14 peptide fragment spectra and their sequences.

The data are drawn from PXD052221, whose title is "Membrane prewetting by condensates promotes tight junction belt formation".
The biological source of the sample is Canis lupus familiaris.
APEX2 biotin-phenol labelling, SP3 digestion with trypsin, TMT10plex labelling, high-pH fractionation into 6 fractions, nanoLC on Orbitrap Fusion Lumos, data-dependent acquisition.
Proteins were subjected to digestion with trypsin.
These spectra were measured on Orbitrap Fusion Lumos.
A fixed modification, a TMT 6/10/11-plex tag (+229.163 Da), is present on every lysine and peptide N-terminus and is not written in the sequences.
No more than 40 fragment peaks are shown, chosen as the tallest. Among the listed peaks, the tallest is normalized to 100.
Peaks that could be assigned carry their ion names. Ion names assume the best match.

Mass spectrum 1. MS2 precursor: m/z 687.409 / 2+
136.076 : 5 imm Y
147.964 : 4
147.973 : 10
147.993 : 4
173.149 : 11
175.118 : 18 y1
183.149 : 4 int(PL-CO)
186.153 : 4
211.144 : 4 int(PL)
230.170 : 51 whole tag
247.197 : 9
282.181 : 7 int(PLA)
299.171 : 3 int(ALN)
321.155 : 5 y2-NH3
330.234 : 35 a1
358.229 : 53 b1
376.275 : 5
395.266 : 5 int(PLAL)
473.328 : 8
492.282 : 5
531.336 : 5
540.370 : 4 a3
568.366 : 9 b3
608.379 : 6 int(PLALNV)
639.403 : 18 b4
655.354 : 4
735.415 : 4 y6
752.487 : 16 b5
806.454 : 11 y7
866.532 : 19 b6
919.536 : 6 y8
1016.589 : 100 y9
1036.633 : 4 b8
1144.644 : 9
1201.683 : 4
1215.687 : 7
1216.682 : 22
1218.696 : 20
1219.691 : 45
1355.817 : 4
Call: QPLALNVAYR
Match probability: 99%
Alternative assignments: none
Formula: C60[13C]4H105N16[15N]O16 | Matched intensity: 68% | Observed mass: 1372.803 Da

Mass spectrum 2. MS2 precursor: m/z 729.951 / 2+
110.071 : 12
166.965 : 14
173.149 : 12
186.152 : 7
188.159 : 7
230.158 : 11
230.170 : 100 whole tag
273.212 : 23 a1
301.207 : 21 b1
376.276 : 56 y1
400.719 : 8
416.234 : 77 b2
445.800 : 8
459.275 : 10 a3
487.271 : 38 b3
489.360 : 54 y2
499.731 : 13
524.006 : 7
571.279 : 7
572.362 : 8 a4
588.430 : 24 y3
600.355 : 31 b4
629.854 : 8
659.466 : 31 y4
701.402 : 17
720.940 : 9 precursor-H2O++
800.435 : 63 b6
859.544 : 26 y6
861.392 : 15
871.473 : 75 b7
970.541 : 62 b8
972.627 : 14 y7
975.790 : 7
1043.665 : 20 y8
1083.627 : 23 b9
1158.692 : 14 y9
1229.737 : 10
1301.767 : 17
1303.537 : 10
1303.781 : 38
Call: ADALEAAVLK
Match probability: 99%
Alternative assignments: none
Formula: C60[13C]8H117N13[15N]2O19 | Matched intensity: 77% | Observed mass: 1457.887 Da

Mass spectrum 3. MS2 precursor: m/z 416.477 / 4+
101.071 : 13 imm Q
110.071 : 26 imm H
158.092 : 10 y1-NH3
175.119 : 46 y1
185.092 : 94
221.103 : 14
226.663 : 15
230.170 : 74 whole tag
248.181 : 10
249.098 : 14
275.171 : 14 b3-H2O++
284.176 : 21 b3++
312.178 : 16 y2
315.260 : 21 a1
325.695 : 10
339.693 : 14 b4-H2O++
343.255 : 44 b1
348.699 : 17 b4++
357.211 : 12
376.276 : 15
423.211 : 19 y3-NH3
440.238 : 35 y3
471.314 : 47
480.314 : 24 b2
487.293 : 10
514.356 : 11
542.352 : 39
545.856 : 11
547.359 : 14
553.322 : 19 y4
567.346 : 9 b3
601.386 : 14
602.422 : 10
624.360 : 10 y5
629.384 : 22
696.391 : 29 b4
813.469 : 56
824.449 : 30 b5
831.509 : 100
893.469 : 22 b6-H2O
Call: LHSEQSQALQHR
Match probability: 99%
Alternative assignments: none
Formula: C67[13C]4H116N23[15N]O22 | Matched intensity: 50% | Observed mass: 1661.879 Da

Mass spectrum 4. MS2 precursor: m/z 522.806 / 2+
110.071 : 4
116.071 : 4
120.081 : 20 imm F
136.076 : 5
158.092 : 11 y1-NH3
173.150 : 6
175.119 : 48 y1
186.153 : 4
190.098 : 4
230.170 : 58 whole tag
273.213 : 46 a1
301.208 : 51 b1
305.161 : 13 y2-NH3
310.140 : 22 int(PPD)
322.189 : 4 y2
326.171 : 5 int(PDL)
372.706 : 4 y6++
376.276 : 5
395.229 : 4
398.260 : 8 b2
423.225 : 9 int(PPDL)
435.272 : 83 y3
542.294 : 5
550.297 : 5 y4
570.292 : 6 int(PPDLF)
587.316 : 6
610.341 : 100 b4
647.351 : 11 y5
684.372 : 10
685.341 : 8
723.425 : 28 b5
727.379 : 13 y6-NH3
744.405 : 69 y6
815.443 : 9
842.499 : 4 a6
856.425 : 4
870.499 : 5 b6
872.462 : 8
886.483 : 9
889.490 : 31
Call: APPDLFR
Match probability: 99%
Alternative assignments: none
Formula: C46[13C]4H78N11[15N]O12 | Matched intensity: 83% | Observed mass: 1043.597 Da

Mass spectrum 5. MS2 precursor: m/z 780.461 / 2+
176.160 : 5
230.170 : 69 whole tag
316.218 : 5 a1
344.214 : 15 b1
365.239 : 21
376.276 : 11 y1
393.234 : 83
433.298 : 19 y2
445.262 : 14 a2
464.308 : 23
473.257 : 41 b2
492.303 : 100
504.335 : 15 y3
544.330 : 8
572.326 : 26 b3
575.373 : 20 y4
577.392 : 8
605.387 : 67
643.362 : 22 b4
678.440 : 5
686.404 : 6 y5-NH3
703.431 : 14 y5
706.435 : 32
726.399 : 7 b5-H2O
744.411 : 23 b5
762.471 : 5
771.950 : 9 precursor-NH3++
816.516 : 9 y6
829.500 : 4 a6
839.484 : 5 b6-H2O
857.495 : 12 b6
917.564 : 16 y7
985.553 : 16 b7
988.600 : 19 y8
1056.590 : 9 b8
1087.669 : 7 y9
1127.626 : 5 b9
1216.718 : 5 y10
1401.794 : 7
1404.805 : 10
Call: NEVATLQAAGK
Match probability: 99%
Alternative assignments: none
Formula: C62[13C]8H120N16[15N]2O21 | Matched intensity: 53% | Observed mass: 1558.907 Da

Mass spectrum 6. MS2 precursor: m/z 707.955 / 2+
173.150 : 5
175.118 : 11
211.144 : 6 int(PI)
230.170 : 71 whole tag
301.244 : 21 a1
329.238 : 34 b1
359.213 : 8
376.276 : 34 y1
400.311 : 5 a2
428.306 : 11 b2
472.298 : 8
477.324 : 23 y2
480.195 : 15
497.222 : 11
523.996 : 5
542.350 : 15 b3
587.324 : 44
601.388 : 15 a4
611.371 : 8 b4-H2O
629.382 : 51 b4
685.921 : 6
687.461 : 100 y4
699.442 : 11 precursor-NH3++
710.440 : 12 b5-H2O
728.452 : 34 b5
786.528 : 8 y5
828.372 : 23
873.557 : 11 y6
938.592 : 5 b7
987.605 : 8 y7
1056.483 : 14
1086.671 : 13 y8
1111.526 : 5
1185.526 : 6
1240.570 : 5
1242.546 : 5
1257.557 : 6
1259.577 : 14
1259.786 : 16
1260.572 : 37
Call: VVNSVPITK
Match probability: 99%
Alternative assignments: none
Formula: C59[13C]8H117N13[15N]2O17 | Matched intensity: 67% | Observed mass: 1413.895 Da

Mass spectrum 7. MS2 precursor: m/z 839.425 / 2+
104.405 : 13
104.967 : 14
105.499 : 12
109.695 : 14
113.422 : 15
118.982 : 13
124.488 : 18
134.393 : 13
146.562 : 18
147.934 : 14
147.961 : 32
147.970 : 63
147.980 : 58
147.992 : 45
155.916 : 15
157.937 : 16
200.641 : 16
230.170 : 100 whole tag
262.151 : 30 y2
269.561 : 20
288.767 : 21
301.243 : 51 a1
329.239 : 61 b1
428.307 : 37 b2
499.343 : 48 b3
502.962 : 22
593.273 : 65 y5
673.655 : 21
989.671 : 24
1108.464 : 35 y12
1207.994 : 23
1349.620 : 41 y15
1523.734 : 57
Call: VVAAASGGAGDAMESR
Match probability: 90%
Alternative assignments: none
Formula: C65[13C]4H117N20[15N]O25S | Matched intensity: 45% | Observed mass: 1676.835 Da

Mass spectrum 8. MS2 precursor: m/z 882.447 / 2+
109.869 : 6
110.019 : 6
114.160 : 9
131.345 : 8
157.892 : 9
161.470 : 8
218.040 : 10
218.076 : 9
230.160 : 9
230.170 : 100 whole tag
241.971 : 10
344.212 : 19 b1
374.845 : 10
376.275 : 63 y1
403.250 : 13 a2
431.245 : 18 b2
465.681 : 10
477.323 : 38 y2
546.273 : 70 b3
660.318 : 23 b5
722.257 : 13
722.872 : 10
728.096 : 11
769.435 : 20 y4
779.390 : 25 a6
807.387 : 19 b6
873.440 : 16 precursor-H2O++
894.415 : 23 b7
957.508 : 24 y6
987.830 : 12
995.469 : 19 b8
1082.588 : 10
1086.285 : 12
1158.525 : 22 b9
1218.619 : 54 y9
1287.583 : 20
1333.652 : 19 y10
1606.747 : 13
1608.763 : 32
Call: NSDGGFSTYETK
Match probability: 99%
Alternative assignments: none
Formula: C71[13C]8H120N16[15N]2O27 | Matched intensity: 71% | Observed mass: 1762.879 Da

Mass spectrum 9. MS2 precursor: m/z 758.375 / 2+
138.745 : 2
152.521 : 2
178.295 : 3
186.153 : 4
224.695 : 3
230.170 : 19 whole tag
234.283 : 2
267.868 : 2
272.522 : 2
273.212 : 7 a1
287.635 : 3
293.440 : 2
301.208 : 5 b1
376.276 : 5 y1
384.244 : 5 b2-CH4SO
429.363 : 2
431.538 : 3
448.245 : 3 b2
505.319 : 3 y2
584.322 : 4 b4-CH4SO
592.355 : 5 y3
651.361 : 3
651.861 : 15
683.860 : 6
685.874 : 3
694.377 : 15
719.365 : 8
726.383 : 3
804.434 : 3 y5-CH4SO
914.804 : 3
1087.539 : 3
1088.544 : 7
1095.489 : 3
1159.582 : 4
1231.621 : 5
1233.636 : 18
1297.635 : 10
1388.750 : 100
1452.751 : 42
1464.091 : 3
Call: AM[+15.9949]AEEM[+15.9949]SEK
Match probability: 90%
Alternative assignments: none
Formula: C56[13C]8H108N12[15N]2O23S2 | Matched intensity: 17% | Observed mass: 1514.735 Da

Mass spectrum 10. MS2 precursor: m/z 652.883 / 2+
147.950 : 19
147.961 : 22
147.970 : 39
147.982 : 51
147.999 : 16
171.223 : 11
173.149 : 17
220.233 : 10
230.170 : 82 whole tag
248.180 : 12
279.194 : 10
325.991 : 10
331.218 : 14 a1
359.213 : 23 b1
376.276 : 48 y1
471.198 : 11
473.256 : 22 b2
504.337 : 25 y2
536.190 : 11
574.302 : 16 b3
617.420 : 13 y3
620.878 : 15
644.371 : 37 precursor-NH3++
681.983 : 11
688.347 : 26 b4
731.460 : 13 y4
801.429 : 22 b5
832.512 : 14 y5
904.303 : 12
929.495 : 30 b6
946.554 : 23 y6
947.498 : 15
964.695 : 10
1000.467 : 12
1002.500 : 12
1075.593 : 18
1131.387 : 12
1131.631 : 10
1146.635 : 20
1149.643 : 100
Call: ENTNLQK
Match probability: 99%
Alternative assignments: none
Formula: C50[13C]8H99N13[15N]2O18 | Matched intensity: 46% | Observed mass: 1303.751 Da

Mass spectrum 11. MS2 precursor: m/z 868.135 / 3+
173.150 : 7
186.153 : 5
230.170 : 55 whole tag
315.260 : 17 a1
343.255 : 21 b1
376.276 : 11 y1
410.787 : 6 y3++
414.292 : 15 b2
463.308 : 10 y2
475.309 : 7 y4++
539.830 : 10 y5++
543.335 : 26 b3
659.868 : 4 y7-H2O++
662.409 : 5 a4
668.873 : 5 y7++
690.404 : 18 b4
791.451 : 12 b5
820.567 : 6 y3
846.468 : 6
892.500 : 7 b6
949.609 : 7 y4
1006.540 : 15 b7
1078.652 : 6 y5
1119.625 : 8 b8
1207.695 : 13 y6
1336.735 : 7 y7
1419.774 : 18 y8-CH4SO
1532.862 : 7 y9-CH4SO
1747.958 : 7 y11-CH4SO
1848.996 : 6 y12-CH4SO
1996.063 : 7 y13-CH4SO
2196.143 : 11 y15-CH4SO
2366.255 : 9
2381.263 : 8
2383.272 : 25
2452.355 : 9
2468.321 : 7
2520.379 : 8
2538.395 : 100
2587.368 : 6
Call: IAEFTTNLM[+15.9949]EEEEKSK
Match probability: 99%
Alternative assignments: none
Formula: C105[13C]12H191N22[15N]3O38S | Matched intensity: 65% | Observed mass: 2601.383 Da

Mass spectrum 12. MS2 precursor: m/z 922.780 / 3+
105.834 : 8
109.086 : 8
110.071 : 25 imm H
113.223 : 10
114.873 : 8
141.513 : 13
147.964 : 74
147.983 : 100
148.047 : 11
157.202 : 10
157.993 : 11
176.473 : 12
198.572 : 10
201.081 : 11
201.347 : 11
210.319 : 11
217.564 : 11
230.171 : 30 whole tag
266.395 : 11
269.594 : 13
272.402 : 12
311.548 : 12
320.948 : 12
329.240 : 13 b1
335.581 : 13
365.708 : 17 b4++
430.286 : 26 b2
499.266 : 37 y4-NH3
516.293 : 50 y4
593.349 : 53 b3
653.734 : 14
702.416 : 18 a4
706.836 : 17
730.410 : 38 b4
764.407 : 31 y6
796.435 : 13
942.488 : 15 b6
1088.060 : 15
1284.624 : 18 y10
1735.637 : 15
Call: VTYHPDGPEGEAYEIDFTPPFR
Match probability: 90%
Alternative assignments: none
Formula: C125[13C]4H181N28[15N]O39 | Matched intensity: 44% | Observed mass: 2765.318 Da

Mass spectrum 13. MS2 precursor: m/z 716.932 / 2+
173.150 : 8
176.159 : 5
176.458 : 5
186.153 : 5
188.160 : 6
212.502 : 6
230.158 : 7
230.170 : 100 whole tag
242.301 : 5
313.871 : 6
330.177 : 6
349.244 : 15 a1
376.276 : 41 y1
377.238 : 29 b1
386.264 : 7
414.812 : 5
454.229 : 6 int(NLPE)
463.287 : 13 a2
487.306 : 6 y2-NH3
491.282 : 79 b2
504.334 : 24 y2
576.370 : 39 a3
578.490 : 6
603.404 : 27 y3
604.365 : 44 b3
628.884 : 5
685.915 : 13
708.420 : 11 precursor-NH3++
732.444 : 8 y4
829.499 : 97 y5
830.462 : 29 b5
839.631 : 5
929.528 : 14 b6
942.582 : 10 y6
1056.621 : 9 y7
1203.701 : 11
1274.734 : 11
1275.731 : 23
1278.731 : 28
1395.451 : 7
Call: FNLPEVQK
Match probability: 99%
Alternative assignments: none
Formula: C61[13C]8H111N13[15N]2O17 | Matched intensity: 77% | Observed mass: 1431.849 Da

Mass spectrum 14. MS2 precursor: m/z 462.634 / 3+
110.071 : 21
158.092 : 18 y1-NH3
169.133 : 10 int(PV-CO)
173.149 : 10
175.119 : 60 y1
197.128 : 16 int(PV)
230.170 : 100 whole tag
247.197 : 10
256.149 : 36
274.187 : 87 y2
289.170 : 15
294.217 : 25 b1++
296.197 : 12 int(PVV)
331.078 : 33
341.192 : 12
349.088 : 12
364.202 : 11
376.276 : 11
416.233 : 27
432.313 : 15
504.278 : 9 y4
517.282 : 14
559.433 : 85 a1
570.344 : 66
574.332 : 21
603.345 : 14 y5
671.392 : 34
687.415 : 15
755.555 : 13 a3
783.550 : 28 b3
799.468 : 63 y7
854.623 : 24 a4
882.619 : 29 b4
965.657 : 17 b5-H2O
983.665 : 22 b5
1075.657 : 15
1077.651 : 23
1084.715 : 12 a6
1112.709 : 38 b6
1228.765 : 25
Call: KPVVTEVR
Match probability: 99%
Alternative assignments: none
Formula: C57[13C]8H114N14[15N]2O16 | Matched intensity: 62% | Observed mass: 1384.880 Da